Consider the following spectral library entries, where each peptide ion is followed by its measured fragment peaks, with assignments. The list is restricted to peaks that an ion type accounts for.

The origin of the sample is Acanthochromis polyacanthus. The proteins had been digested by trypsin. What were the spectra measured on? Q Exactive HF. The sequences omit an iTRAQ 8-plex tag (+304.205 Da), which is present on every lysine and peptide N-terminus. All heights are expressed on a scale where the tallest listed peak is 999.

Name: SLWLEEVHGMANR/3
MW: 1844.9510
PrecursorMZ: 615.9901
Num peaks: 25
102.055 175 imm. E
110.072 999 imm. H
112.087 42 imm. R-NH3
158.092 72 y1-NH3+
159.092 432 imm. W
175.119 428 y1+
305.210 303 whole tag
343.166 80 y6++
360.198 29 y3+
392.242 157 b1+
477.332 28 a2+
487.317 45 b2-H2O+
491.240 29 y4+
505.328 264 b2+
548.262 464 y5+
663.407 44 a3+
668.299 30 y6-NH3+
685.320 246 y6+
691.408 203 b3+
784.391 110 y7+
804.486 81 b4+
913.428 104 y8+
933.531 109 b5+
1042.477 95 y9+
1062.576 105 b6+
Confidence: 0.99

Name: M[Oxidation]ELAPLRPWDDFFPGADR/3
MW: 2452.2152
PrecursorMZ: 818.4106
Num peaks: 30
102.056 18 imm. E
112.087 98 imm. R-NH3
157.109 34 y1-H2O+
158.092 77 y1-NH3+
159.092 21 imm. W
175.119 999 y1+
226.119 72 PGA internal
273.118 27 y2-NH3+
305.212 130 whole tag
341.144 85 PGAD internal
367.245 19 PLR internal
452.249 105 b1+
498.227 133 y5-NH3+
514.190 29 PWDD internal
515.258 190 y5+
517.289 120 b2-CH4SO+
581.289 74 b2+
630.372 60 b3-CH4SO+
662.328 32 y6+
694.371 75 b3+
701.412 148 b4-CH4SO+
765.400 132 b4+
809.392 481 y7+
844.910 24 y14++
880.432 22 y15++
907.412 27 y8-NH3+
924.422 302 y8+
936.978 21 y16++
1039.439 31 y9+
1322.585 190 y11+
Confidence: 0.99

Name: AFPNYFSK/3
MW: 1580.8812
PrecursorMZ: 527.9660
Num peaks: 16
136.076 999 imm. Y
207.113 23 FS-CO internal
212.103 246 PN internal
235.109 15 FS internal
305.209 79 whole tag
348.253 25 a1+
359.169 20 FPN internal
375.167 16 PNY internal
376.247 566 b1+
451.316 193 y1+
495.322 162 a2+
523.315 547 b2+
538.348 445 y2+
685.418 95 y3+
734.412 278 b4+
897.477 62 b5+
Confidence: 0.99

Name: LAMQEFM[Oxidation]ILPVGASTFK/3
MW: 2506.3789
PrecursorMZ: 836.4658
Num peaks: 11
104.053 638 imm. M
254.150 282 PVG internal
305.208 517 whole tag
418.293 552 b1+
451.312 860 y1+
489.330 291 b2+
598.380 369 y2+
620.371 109 b3+
748.426 251 b4+
877.467 999 b5+
1024.540 686 b6+
Confidence: 0.98